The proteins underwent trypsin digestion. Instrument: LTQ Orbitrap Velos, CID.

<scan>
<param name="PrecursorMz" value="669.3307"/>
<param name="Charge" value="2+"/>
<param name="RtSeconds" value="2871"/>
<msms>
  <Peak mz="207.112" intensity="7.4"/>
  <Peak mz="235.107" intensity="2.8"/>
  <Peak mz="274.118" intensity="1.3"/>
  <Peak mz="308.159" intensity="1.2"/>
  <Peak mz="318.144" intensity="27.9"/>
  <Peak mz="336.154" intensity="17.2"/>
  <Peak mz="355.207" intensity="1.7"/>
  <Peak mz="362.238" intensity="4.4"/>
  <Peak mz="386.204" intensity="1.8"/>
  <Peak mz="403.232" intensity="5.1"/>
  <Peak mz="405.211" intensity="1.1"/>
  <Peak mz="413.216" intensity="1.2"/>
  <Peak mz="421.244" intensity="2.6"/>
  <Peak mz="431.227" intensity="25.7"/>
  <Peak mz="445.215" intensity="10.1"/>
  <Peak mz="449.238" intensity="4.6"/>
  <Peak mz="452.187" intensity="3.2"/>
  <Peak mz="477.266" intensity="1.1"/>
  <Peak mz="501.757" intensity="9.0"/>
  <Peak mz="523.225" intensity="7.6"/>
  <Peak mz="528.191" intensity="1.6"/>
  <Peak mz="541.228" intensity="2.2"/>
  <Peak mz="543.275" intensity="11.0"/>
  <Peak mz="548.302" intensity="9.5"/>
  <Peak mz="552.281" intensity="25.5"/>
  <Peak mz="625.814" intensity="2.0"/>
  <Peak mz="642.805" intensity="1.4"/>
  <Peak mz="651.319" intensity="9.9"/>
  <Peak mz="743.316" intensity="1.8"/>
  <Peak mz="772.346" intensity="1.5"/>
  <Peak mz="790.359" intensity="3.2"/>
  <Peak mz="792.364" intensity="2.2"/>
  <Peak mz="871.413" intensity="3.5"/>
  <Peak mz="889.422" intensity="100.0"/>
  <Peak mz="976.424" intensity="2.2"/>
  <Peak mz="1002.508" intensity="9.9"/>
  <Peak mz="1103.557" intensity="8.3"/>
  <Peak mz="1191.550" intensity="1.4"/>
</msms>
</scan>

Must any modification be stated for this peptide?
Negative.

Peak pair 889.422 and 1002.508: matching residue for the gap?
The separation is 113.086, consistent with leucine or isoleucine (L/I) at residue mass 113.084.

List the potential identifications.
SFTLPEDADSKK
ID confidence: 99%
Alternatives: none close

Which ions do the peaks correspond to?
207.112: a2, 235.107: b2, 308.159: a3, 318.144: b3-H2O, 336.154: b3, 362.238: y3, 421.244: a4, 431.227: b4-H2O, 445.215: y8^2, 449.238: b4, 477.266: y4, 501.757: y9^2, 528.191: int. PEDAD, 543.275: y10-H2O^2, 548.302: y5, 552.281: y10^2, 625.814: y11^2, 772.346: b7-H2O, 790.359: b7, 792.364: y7, 871.413: y8-H2O, 889.422: y8, 976.424: b9, 1002.508: y9, 1103.557: y10, 1191.550: b11

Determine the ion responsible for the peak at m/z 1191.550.
Ion b11 is the peak at m/z 1191.550: the first 11 residues (SFTLPEDADSK), charge 1+.

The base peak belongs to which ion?
What appears at m/z 889.422 is y8, namely the last 8 residues (PEDADSKK), charge 1+.

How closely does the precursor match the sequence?
The theoretical value, m/z 669.3328, yields a relative error of -3.1 ppm.